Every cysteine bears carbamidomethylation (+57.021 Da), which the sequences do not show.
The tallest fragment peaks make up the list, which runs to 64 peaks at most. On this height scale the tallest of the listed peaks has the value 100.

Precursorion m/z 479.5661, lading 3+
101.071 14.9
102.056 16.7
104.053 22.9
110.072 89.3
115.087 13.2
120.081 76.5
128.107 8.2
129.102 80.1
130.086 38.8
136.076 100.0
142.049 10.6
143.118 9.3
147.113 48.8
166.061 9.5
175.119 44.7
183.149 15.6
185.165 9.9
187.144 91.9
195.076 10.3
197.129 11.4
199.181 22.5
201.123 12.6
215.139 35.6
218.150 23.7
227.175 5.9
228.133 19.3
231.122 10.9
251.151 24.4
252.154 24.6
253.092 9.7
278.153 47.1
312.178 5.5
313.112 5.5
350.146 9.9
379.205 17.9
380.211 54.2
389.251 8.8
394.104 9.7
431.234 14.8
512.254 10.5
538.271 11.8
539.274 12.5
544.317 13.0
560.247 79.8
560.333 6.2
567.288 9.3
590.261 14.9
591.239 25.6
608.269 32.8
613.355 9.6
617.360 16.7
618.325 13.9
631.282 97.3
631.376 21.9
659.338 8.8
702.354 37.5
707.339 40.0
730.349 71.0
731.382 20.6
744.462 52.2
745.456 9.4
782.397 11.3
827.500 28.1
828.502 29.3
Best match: [Delta:H(2)C(2)]-RFDDAVVQSDMK (0.80)
Observed mass: 1435.676 Da
What each peak is: 147.113 is y1; 278.153 is y2; 608.269 is y5; 707.339 is y6; 560.247 is b4; 631.282 is b5; 730.349 is b6; 129.102 is y1-H2O; 130.086 is y1-NH3; 590.261 is y5-H2O; 591.239 is y5-NH3; 312.178 is b2-H2O; 702.354 is a6; 101.071 is imm Q; 104.053 is imm M; 120.081 is imm F

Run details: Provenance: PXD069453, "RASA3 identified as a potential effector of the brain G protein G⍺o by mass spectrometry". The analysed material came from Mus musculus. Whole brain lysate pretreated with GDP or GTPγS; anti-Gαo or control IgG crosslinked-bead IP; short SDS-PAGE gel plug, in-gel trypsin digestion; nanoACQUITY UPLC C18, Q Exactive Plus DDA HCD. Recorded for this sample: material: whole brain lysate immunoprecipitate; treatment: anti-Gαo IP, GDP; dose: 100 µM nucleotide; extract: gel plug in-gel tryptic digest. Protease used: trypsin. Measured on Q Exactive Plus.